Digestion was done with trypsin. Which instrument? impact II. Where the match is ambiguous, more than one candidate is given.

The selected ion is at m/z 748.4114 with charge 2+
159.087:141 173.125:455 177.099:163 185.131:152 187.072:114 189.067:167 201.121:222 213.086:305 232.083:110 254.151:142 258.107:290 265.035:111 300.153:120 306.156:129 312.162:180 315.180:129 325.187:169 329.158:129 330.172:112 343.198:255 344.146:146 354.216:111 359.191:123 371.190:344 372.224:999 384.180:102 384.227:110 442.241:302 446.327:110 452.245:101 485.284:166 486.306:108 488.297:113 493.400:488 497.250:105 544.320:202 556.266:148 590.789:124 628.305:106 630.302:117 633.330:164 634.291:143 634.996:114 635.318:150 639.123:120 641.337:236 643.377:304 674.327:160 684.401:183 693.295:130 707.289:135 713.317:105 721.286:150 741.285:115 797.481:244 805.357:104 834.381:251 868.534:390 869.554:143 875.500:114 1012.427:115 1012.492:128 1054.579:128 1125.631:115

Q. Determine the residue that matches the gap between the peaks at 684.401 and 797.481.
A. With a residue mass of 113.084, leucine or isoleucine (L/I) matches the gap of 113.080.

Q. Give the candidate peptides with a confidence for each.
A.
* AN(deam)AIAWALAQIPQK 98%

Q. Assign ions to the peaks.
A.
b2 187.072
b3 258.107
internal N(deam)AI 300.153
internal AWA 329.158
a4 343.198
b4 371.190
y3 372.224
internal AIAW 442.241
b6 628.305
y6 684.401
y7 797.481
y8 868.534
y9 1054.579
y10 1125.631

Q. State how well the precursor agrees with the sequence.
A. Calculated m/z: 748.4170; error: -7.5 ppm.

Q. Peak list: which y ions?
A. y3, y6, y7, y8, y9 and y10.

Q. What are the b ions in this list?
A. b2, b3, b4 and b6.

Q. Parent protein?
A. UDP-glucuronosyltransferase 2B17 (Ugt2b17, P08542), residues 322 to 335 (not unique: other genes encoding it, 7).